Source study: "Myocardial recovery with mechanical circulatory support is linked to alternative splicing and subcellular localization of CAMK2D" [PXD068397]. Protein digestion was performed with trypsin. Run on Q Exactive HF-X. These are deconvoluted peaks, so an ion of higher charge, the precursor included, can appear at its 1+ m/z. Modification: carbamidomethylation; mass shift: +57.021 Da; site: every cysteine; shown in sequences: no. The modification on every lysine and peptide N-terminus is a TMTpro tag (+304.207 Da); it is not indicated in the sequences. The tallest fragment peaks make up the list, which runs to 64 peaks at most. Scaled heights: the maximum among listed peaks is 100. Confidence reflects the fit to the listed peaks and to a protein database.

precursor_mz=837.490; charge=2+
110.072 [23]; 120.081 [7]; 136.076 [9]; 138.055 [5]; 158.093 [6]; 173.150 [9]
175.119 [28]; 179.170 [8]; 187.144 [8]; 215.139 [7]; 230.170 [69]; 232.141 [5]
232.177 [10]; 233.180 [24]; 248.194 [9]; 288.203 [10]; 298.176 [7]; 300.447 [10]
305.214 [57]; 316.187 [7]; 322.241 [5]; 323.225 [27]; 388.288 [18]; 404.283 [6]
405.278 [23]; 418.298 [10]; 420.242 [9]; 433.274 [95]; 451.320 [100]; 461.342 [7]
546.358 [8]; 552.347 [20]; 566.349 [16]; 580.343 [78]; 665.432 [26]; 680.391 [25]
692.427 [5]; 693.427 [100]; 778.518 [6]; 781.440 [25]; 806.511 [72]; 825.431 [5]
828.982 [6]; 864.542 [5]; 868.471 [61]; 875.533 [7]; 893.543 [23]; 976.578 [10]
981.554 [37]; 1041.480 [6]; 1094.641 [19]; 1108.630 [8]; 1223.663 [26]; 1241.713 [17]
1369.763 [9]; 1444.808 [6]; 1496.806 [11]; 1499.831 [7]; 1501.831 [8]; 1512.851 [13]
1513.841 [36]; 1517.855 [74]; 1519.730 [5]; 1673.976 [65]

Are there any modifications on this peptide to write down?
No, none to report.

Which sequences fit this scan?
#1 QFLLSTNDK 99%

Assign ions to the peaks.
120.081 -> imm F, 305.214 -> whole tag, 405.278 -> a1, 433.274 -> b1, 451.320 -> y1, 552.347 -> a2, 566.349 -> y2, 580.343 -> b2, 665.432 -> a3, 680.391 -> y3, 693.427 -> b3, 778.518 -> a4, 781.440 -> y4, 806.511 -> b4, 828.982 -> precursor-NH3++, 868.471 -> y5, 875.533 -> b5-H2O, 893.543 -> b5, 976.578 -> b6-H2O, 981.554 -> y6, 1094.641 -> y7, 1108.630 -> b7, 1223.663 -> b8, 1241.713 -> y8, 1673.976 -> precursor

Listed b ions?
b1, b2, b3, b4, b5, b7 and b8.

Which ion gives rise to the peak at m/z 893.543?
The signal at m/z 893.543 corresponds to b5, namely the first 5 residues (QFLLS), charge 1+.

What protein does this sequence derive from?
Serine/threonine-protein phosphatase 2A 55 kDa regulatory subunit B alpha isoform (PPP2R2A, P63151), residues 109 to 117.

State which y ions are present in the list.
y1, y2, y3, y4, y5, y6, y7 and y8.